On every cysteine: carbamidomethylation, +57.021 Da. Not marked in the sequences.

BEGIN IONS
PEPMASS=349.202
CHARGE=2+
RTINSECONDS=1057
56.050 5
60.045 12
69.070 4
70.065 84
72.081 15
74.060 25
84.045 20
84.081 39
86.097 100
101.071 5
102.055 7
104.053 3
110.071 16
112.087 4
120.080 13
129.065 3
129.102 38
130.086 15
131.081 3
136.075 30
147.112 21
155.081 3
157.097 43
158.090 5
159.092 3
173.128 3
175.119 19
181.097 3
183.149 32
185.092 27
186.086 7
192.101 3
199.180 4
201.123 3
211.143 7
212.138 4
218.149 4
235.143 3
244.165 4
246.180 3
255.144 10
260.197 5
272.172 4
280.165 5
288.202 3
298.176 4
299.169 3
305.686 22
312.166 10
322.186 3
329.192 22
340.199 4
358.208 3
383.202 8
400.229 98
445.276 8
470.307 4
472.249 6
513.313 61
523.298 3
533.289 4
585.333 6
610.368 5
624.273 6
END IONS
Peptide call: SPIAGPR
Confidence: 0.99
Mods: none
Formula: C30H52N10O9
Bonds covered: 6 of 6
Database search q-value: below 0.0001
Observed mass: 696.389 Da
Order not shown by the fragments: none
Fragment annotation: 60.045 a1+, 70.065 imm. P, 86.097 imm. L/I, 101.071 internal AG-CO, 112.087 imm. R-NH3, 129.065 internal AG, 155.081 internal GP, 157.097 a2+, 158.090 y1-NH3+, 175.119 y1+, 183.149 internal PI-CO, 185.092 b2+, 211.143 internal PI, 255.144 y2-NH3+, 272.172 y2+, 280.165 b3-H2O+, 298.176 b3+, 305.686 y6++, 312.166 y3-NH3+, 329.192 y3+, 340.199 precursor-H2O++, 383.202 y4-NH3+, 400.229 y4+, 513.313 y5+, 610.368 y6+

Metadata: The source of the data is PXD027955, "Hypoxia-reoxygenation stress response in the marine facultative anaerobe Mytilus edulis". The sample analysed here came from Mytilus edulis. Sample conditions: material: digestive gland mitochondria; extract: phosphoprotein enrichment; treatment: hypoxia-reoxygenation (10 min anoxia, 15 min reoxygenation). The digest was prepared with trypsin. Spectrometer: Q Exactive.